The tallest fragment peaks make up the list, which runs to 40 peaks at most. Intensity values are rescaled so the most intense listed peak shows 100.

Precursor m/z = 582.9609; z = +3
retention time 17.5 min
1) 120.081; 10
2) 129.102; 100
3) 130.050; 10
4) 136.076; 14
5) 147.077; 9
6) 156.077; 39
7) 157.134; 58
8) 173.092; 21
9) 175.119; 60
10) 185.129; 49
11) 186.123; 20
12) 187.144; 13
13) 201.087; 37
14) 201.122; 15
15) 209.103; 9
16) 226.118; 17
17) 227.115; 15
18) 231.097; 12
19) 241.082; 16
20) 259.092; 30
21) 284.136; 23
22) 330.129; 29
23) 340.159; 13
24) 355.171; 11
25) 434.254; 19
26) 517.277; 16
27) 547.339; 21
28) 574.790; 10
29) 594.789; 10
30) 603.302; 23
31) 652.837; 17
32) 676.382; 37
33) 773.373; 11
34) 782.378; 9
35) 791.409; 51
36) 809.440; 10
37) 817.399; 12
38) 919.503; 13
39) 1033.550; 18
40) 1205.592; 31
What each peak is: y1 +R 175.119, y3 +MK 434.254, y4 +L 547.339, y5 +E 676.382, y6 +D 791.409, y7 +K 919.503, y8 +N 1033.550, y8^2 517.277, y9^2 +D 574.790, y10 +G 1205.592, y10^2 603.302, y11^2 +V 652.837, y14^2 +AEE 817.399, b2 +IA 185.129, y10-17^2 594.789, a2 157.134, internal-AE-28 173.092, internal-AE 201.087, internal-EE-28 231.097, internal-EE-18 241.082, internal-EE 259.092, internal-AEE 330.129
Possible sequences:
1. IAEEVGDNKDELMKR (confidence 99%)
Formula: C72H123N21O27S
Calculated monoisotopic mass: 1745.8618 Da
Explained intensity: 63%
Cleavages seen: 12 of 14
Neutral mass: 1745.861 Da
Order taken from the database: M13-K14

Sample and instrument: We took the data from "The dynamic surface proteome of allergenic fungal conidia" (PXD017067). Sample details: organism: Alternaria alternata; material: resting conidia. Protease: trypsin. The instrument used was Q Exactive.